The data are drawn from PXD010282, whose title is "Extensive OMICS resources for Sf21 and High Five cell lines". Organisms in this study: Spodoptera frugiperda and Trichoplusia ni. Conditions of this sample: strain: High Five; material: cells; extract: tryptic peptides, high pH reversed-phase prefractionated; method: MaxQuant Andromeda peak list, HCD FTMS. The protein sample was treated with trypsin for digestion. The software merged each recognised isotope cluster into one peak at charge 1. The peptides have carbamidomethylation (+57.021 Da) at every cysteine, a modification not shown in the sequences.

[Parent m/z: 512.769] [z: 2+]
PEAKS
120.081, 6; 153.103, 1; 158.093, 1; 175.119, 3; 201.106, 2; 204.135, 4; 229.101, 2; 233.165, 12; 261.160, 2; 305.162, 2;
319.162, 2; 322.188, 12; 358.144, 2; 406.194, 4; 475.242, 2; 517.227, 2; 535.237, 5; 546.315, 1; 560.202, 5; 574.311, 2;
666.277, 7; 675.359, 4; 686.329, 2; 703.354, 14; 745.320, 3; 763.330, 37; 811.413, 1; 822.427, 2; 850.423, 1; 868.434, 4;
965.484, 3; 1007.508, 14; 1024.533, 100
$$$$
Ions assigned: [(1024.533, "precursor"), (703.354, "b6"), (322.188, "y2"), (120.081, "imm F"), (675.359, "a6"), (868.434, "y7"), (175.119, "y1"), (686.329, "b6-NH3"), (574.311, "b5"), (305.162, "y2-NH3"), (822.427, "a7"), (475.242, "b4"), (850.423, "b7"), (546.315, "a5"), (158.093, "y1-NH3"), (811.413, "y6")]
Leading candidate: RGNFVEFR 0.99
Molecular formula: C46H69N15O12 | Calculated mass: 1023.5250 Da | Explained intensity: 59% | Bonds covered: 6 of 7 | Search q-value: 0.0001